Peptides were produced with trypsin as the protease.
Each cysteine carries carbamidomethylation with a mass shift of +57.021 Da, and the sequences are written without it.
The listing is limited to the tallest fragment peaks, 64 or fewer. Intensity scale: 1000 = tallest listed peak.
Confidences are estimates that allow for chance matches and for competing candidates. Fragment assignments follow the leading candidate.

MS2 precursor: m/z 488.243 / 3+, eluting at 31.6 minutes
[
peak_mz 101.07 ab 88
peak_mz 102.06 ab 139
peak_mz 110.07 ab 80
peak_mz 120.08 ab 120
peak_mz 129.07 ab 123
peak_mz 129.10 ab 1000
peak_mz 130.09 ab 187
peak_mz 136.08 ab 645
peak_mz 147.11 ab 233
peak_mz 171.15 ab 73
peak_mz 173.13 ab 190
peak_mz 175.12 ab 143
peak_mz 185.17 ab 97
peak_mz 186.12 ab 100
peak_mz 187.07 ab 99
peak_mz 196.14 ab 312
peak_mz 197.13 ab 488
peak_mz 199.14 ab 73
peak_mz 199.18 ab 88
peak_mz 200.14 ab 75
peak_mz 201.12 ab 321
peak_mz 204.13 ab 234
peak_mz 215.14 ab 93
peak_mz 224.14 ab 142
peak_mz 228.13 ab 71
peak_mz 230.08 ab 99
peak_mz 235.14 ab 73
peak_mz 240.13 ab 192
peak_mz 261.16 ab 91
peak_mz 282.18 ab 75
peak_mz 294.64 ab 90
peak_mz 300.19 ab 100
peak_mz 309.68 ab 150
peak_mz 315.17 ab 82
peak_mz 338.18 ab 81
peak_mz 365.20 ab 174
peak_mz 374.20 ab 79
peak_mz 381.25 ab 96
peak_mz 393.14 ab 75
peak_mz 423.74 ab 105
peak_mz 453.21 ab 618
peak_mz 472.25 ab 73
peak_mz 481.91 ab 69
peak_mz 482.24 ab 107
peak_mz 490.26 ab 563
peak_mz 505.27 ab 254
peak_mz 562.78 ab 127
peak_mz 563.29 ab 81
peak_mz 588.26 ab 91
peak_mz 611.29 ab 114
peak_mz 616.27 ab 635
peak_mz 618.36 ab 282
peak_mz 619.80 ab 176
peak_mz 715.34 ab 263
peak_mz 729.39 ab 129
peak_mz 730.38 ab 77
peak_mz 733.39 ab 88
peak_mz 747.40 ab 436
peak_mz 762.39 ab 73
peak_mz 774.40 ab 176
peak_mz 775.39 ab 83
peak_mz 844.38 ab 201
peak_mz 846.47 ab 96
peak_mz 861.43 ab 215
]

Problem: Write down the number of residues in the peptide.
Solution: Residues: 13.

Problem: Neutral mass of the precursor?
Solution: Taking the proton mass 1.00728 off the m/z and then multiplying by 3 gives 1461.707 Da.

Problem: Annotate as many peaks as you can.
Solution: y1 +K at 147.11; y2 +G at 204.13; y5 +GTQ at 490.26; y6 +K at 618.36; y6²⁺ at 309.68; y7 +E at 747.40; y7²⁺ at 374.20; y8 +V at 846.47; y8²⁺ at 423.74; y9²⁺ +Y at 505.27; y10²⁺ +D at 562.78; y11²⁺ +N at 619.80; y1-H2O at 129.10; y1-NH3 at 130.09; y2-H2O at 186.12; y3-NH3 at 315.17; y5-H2O at 472.25; y7-H2O at 729.39; y7-H2O²⁺ at 365.20; y11-NH3²⁺ at 611.29; a2 at 197.13; p-H2O³⁺ at 482.24; int IN-CO at 200.14; int IN at 228.13; int ND at 230.08; int NDY at 393.14; immonium Q at 101.07; immonium E at 102.06; immonium Y at 136.08

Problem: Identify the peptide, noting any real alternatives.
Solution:
  (pyro)-QINDYVEKGTQGK (99%)

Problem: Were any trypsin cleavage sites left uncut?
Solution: The sequence shows 1: after K8.

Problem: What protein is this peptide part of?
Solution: Alpha-1-antitrypsin (SERPINA1, P01009, Homo sapiens), residues 180 to 192.

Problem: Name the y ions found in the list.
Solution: y1, y2, y5, y6, y7, y8, y9, y10 and y11.